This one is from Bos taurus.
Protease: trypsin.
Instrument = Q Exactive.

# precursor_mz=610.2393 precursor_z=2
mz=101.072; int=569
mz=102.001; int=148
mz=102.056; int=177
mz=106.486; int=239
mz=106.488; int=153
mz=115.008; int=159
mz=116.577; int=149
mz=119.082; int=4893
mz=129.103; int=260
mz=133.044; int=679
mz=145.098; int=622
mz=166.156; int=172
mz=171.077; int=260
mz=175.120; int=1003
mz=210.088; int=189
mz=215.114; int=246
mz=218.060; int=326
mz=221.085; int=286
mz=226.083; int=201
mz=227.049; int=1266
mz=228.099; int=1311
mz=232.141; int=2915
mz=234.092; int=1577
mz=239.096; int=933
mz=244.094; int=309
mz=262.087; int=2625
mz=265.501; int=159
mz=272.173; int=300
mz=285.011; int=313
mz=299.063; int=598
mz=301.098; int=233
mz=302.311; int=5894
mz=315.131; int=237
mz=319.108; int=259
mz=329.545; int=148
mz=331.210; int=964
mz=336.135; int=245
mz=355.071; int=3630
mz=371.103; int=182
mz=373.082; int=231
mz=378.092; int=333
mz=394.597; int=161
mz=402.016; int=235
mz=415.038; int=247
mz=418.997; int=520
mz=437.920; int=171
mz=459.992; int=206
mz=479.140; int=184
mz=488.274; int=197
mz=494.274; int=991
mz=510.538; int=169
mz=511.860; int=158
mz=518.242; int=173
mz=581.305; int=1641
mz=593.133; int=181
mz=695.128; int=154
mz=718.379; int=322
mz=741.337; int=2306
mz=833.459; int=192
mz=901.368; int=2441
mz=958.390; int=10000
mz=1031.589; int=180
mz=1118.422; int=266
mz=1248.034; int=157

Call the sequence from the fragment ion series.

For the precursor at m/z 610.2393 in charge state 2+, the neutral mass is 1218.464 Da.

Stepping through the y ions from the C-terminus, beginning from water plus a proton (19.018):
y1 175.120: +156.102 = R
y2 232.141: +57.021 = G
y3 331.210: +99.069 = V
y4 494.274: +163.064 = Y
y5 581.305: +87.031 = S
y6 741.337: +160.032 = C(+57.02)
y7 901.368: +160.031 = C(+57.02)
y8 958.390: +57.022 = G
y9 1118.422: +160.032 = C(+57.02)
Remaining mass between the last y ion and MH+: 101.05 = T

With a proton (1.007) as the starting point, the b ladder from the N-terminus reads:
b2 262.087: +261.080 = a gap that may be C(+57.02) + T, or M(+15.99) + N (this step gives no order)
b3 319.108: +57.021 = G
b4 479.140: +160.032 = C(+57.02)

Answer: the peptide is TC(+57.02)GC(+57.02)C(+57.02)SYVGR, with calculated mass 1218.458 Da.

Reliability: 99%
Annotation:
  958.390 y(8)
  232.141 y(2)
  262.087 b(2)
  901.368 y(7)
  741.337 y(6)
  581.305 y(5)
  234.092 a(2)
  175.120 y(1)
  494.274 y(4)
  331.210 y(3)
  133.044 imm. C(cam)
  378.092 int C(+57.02)GC(+57.02)
  218.060 int C(+57.02)G
  1118.422 y(9)
  319.108 b(3)
  215.114 y(2)-17
  301.098 b(3)-18
  479.140 b(4)